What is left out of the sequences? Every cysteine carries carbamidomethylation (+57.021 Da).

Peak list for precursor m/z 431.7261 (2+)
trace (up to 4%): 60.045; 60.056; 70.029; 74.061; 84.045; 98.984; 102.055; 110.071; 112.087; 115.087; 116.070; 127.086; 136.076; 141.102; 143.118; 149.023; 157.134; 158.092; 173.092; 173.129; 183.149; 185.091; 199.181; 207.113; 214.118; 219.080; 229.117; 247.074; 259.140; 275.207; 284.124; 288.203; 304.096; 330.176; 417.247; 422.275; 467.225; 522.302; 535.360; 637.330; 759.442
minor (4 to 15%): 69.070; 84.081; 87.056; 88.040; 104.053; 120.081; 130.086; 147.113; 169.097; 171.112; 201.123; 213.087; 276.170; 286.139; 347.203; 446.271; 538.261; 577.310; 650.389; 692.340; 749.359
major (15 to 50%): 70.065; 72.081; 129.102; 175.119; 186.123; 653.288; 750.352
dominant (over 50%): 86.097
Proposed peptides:
1. IGDMVATR - 99%
Mods: none | Elemental formula: C35H63N11O12S | Mass error: -0.2 ppm | Intensity explained: 45% | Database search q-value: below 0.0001 | Neutral mass: 861.438 Da | Stretches of unproven order: A6-T7
Ion assignments:
- 72.081: imm(V)
- 74.061: imm(T)
- 86.097: imm(L/I)
- 88.040: imm(D)
- 104.053: imm(M)
- 112.087: imm(R-NH3)
- 143.118: a2
- 158.092: y1-NH3
- 171.112: b2
- 173.092: AT internal
- 175.119: y1
- 219.080: DM-CO internal
- 247.074: DM internal
- 259.140: y2-NH3
- 286.139: b3
- 304.096: GDM internal
- 330.176: y3-NH3
- 347.203: y3
- 446.271: y4
- 577.310: y5
- 692.340: y6
- 749.359: y7

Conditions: The sample under study is from Schistosoma mansoni. Sample conditions: material: male posterior third (back end); time: adult, 45 days after mouse infection; sex: male. Enzyme: trypsin.